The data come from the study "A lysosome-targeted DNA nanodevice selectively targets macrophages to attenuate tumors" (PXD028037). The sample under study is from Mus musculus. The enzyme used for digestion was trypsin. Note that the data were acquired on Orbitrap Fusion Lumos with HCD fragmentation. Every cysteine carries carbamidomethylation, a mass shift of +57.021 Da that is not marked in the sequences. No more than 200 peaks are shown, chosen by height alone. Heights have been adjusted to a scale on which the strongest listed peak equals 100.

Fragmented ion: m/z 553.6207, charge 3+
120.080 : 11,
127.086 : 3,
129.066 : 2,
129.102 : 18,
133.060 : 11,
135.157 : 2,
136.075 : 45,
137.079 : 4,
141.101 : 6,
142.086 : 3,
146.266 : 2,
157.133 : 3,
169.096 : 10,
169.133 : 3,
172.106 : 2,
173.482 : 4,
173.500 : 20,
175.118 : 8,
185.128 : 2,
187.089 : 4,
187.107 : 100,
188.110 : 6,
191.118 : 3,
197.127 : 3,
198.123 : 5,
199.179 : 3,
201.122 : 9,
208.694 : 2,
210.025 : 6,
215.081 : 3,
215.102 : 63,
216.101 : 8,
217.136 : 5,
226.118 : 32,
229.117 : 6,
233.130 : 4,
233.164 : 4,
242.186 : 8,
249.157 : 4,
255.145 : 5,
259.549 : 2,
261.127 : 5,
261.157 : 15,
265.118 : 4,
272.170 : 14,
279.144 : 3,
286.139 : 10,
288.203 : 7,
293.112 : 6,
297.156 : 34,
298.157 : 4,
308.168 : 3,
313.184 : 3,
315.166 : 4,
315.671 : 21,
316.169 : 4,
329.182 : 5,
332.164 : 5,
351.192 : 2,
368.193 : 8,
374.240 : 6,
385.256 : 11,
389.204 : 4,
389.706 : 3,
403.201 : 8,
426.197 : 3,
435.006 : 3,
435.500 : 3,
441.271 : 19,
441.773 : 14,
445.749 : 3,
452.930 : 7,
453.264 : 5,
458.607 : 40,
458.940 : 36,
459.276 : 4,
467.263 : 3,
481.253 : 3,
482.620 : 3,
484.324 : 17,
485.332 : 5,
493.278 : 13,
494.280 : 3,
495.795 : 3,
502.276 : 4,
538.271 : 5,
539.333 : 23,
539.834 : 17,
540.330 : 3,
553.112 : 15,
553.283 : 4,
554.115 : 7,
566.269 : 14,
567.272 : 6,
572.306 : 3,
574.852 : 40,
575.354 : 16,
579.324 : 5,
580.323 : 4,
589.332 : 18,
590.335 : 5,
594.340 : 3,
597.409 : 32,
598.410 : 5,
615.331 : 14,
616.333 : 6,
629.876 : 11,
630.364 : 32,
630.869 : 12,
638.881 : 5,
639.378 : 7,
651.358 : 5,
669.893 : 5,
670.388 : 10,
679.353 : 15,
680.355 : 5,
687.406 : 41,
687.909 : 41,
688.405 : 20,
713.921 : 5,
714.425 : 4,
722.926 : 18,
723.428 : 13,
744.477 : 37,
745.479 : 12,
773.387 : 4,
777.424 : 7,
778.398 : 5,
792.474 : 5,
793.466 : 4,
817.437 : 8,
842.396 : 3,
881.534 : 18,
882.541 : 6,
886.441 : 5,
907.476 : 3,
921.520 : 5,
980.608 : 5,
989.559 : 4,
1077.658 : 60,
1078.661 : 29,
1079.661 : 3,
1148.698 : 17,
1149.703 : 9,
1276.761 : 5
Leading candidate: M(ox)LAAYLYEVSQLKN 0.90
Molecular formula: C75H119N17O23S
Calculated mass: 1657.8385 Da
Bonds covered: 10 of 13
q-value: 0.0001
Protein's organism: Mus musculus
Peaks accounted for:
133.060	y(1)
136.075	imm(Y)
137.079	imm(Y) isotope
197.127	b(2)-CH4SO
233.130	a(2)
261.127	b(2)
261.157	y(2)
332.164	b(3)
374.240	y(3)
403.201	b(4)
538.271	a(5)
566.269	b(5)
567.272	b(5) isotope
572.306	y(5)-NH3
589.332	y(5)
590.335	y(5) isotope
670.388	y(6)-H2O
679.353	b(6)
680.355	b(6) isotope
817.437	y(7)
842.396	b(7)
Probably mixed in: DVAPQAPVHFLVIPR (3+, m/z 553.65): y(1) 175.118, b(2) 215.102, y(2) 272.170, b(3) 286.139, y(3) 385.256, y(4) 484.324, y(5) 597.409, y(6) 744.477, y(7) 881.534, y(8) 980.608, y(9) 1077.658, y(10) 1148.698